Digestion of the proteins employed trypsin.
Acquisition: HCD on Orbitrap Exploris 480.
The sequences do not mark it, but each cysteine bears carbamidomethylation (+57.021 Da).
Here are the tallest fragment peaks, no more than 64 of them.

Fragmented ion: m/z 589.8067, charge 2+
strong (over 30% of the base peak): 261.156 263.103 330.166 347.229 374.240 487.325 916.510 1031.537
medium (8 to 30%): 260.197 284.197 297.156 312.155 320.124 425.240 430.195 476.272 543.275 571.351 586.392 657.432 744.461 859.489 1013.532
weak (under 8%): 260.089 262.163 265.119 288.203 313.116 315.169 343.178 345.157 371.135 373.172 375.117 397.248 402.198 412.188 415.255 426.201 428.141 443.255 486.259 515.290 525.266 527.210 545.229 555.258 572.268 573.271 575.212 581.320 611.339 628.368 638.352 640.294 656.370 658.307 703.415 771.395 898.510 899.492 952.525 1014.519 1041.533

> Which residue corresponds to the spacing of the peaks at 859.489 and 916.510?
With a residue mass of 57.021, glycine (G) matches the gap of 57.021.

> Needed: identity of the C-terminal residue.
Lysine, written K.

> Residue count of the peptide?
11 residues in total.

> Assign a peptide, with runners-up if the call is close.
FDGN[Deamidated]SAVLINK [0.99]

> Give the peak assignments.
int(GN[Deamidated]S) (260.089), y2 (261.156), b2 (263.103), int(AVL) (284.197), b3 (320.124), int(N[Deamidated]SAV) (373.172), y3 (374.240), int(DGN[Deamidated]S) (375.117), y4 (487.325), b6-H2O (575.212), y5 (586.392), y6 (657.432), y7 (744.461), y8 (859.489), y9-NH3 (899.492), y9 (916.510), y10-H2O (1013.532), y10-NH3 (1014.519), y10 (1031.537)

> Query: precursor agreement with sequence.
Calculated m/z 589.8062 implies an error of +0.8 ppm.